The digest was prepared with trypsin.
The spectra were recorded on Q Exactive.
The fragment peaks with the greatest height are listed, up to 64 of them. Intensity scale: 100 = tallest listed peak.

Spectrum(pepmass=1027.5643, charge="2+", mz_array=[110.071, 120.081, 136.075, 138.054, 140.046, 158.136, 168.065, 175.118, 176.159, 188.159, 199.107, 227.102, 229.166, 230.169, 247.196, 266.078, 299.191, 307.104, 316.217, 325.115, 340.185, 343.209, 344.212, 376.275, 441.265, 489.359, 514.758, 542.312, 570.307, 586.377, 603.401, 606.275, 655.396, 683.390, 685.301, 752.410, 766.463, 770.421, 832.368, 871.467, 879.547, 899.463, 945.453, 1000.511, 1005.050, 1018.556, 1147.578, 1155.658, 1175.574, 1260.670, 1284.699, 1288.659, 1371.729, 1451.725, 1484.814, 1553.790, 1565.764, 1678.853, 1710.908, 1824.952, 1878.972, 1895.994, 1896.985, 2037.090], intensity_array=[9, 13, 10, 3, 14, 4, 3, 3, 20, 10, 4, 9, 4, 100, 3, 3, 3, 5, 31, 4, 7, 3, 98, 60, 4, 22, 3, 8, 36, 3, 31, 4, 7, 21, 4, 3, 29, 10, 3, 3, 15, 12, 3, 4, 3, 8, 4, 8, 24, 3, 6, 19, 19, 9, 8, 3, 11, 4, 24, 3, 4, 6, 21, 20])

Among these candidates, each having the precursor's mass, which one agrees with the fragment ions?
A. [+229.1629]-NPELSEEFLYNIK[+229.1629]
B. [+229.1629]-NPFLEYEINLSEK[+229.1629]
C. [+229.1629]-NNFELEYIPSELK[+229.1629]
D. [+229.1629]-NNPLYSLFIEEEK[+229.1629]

The answer is A. A count of matched b and y ions gives 21 for A, 5 for B, 6 for C and 4 for D.

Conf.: 99%
Annotation: 120.08 is immonium F, 136.08 is immonium Y, 199.11 is PE-CO internal, 227.10 is PE internal, 230.17 is tag ion, 316.22 is a1, 340.19 is PEL internal, 344.21 is b1, 376.28 is y1, 441.27 is b2, 489.36 is y2, 542.31 is a3, 570.31 is b3, 586.38 is y3-NH3, 603.40 is y3, 655.40 is a4, 683.39 is b4, 685.30 is PELSEE internal, 752.41 is b5-H2O, 766.46 is y4, 770.42 is b5, 871.47 is a6, 879.55 is y5, 899.46 is b6, 1018.56 is precursor-H2O 2+, 1147.58 is a8, 1155.66 is y7, 1175.57 is b8, 1260.67 is a9, 1284.70 is y8, 1288.66 is b9, 1371.73 is y9, 1451.73 is b10, 1484.81 is y10, 1565.76 is b11, 1678.85 is b12, 1710.91 is y12